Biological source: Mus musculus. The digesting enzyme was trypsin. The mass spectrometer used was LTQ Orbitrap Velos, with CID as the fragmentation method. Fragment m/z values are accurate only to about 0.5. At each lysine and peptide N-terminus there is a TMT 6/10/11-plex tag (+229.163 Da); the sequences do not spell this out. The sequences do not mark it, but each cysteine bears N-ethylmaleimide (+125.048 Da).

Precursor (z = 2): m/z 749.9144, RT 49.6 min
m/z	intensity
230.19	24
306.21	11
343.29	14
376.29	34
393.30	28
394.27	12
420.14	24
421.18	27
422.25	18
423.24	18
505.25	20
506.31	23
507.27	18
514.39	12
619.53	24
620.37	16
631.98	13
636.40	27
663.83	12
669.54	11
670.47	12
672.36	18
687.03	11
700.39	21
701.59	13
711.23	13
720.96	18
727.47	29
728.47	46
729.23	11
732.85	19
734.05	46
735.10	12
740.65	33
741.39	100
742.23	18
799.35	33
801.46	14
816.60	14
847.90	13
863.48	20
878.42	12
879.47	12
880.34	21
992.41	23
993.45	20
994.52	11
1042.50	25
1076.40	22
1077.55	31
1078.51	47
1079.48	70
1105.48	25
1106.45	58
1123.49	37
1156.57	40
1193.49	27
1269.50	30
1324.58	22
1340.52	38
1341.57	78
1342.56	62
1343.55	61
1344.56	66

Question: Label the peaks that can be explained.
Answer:
- y1 +K, 376.29
- y2 +E, 505.25
- y3 +M, 636.40
- y4 +Y, 799.35
- y6 +GW, 1042.50
- y7 +N, 1156.57
- b1 +L, 343.29
- b3 +NG, 514.39
- b4 +W, 700.39
- b5 +Y, 863.48
- b7 +ME, 1123.49
- b7-H2O, 1105.48
- a4, 672.36
- precursor-H2O²⁺, 741.39

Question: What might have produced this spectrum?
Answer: LNGWYMEK
Certainty: high
Close rivals: none found